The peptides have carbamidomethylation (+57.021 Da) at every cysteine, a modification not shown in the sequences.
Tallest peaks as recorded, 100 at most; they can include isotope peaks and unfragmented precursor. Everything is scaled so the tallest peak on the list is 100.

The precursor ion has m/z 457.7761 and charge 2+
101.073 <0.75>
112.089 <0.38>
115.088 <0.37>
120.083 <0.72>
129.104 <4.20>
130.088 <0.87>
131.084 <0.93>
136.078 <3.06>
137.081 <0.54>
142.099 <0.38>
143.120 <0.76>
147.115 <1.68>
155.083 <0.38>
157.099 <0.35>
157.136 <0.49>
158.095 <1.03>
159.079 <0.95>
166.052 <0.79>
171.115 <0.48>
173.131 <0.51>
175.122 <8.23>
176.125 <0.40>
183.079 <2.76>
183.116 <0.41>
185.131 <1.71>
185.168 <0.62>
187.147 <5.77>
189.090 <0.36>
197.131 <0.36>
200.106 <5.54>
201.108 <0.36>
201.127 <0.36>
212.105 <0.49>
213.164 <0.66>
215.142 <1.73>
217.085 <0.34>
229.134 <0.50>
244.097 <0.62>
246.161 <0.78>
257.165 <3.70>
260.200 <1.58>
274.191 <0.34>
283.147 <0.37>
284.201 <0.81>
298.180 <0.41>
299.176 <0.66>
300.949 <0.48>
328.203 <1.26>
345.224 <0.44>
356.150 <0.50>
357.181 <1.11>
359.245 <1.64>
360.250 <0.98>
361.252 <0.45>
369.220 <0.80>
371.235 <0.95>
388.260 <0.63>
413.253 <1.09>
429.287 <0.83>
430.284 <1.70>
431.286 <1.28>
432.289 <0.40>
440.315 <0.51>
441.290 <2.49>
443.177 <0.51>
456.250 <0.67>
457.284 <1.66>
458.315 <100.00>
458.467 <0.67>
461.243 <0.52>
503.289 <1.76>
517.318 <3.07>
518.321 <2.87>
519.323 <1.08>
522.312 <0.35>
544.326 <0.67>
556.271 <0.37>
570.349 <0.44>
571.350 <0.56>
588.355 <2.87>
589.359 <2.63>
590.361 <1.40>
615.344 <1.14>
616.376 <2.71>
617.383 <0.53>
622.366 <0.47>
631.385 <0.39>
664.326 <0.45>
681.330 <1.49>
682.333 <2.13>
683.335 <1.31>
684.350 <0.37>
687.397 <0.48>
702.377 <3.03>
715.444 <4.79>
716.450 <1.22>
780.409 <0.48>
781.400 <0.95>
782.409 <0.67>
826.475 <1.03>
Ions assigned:
ion	m/z
y1 +K	147.115
y2 +L	260.200
y3 +Q	388.260
y4 +D	503.289
y5 +I	616.376
y6 +V	715.444
b2 +AQ	200.106
b3 +V	299.176
y1-H2O	129.104
y1-NH3	130.088
y3-NH3	371.235
y7-NH3	826.475
y7-H2O(2+)	413.253
b2-NH3	183.079
internal-IDQ	357.181
internal-QVID	456.250
immonium Q	101.073
b2 iso1	201.108
y5 iso1	617.383
y6 iso1	716.450
Best candidate: AQVIDQLK - 99%
Chemical formula: C40H71N11O13; Monoisotopic mass: 913.5233 Da; Bonds covered: 6 of 7; Neutral mass: 913.538 Da; Residues whose order the peaks leave open: A1-Q2
Looks chimeric with: KGSTSYGVASALAR [z=3] - y1 175.122, y2 246.161, y3 359.245, y4 430.284, b5 461.243, y5 517.318, y6 588.355, b7 681.330

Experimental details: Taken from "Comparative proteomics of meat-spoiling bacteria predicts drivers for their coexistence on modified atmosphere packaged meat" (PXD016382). Experimental condition: material: bacterial cells; medium: meat simulation medium; time: exponential growth phase. Protease: trypsin. For these measurements the instrument was Q Exactive HF-X and fragmentation was done by HCD.